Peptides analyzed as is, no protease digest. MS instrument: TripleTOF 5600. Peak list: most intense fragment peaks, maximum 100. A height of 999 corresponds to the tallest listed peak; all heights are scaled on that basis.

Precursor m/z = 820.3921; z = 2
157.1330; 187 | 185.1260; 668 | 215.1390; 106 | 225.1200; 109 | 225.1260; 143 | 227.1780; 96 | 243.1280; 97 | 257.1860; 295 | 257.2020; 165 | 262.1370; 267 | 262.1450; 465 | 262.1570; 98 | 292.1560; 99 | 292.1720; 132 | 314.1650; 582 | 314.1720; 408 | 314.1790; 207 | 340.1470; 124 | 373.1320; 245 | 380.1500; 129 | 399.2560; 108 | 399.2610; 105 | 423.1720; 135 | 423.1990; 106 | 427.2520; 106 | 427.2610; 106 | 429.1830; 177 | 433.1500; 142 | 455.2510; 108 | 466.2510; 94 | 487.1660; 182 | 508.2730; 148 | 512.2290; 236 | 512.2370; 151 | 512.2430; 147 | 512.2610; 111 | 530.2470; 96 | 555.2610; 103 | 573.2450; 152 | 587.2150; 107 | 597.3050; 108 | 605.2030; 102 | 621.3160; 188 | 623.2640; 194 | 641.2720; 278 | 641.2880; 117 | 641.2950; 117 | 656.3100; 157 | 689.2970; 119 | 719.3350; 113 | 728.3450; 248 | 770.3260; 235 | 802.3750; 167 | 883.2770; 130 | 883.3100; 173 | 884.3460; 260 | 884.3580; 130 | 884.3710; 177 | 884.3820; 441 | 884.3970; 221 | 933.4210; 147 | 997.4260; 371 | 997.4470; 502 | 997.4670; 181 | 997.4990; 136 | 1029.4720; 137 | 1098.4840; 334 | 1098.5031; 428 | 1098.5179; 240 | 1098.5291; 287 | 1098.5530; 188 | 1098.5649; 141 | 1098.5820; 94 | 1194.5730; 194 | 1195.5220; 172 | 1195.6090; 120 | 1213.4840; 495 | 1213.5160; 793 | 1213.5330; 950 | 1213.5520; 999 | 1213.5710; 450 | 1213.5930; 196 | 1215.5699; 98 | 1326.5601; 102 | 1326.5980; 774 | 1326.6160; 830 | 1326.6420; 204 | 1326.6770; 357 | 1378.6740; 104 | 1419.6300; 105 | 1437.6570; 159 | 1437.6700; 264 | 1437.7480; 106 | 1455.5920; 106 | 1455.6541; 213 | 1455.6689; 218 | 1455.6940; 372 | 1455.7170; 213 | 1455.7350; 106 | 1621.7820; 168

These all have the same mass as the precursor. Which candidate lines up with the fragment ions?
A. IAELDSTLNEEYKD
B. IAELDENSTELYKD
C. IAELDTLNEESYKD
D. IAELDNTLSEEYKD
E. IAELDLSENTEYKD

The answer is C, IAELDTLNEESYKD. The b and y ions that match come to 11 for A, 11 for B, 16 for C, 13 for D and 11 for E.

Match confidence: very high
Peak annotations: 1213.5160 y(10) | 1326.5980 y(11) | 185.1260 b(2) | 997.4470 y(8) | 1098.5031 y(9) | 314.1720 b(3) | 641.2720 y(5) | 262.1370 y(2) | 728.3450 y(12)²⁺ | 373.1320 NEE internal | 770.3260 y(6) | 1455.6541 y(12) | 623.2640 y(5)-H2O | 157.1330 a(2) | 1195.5220 y(10)-H2O | 1437.6570 y(12)-H2O | 512.2370 y(4) | 884.3580 y(7) | 380.1500 ESY internal | 719.3350 y(12)-H2O²⁺ | 427.2520 b(4) | 399.2610 a(4) | 1378.6740 b(12) | 1215.5699 b(11)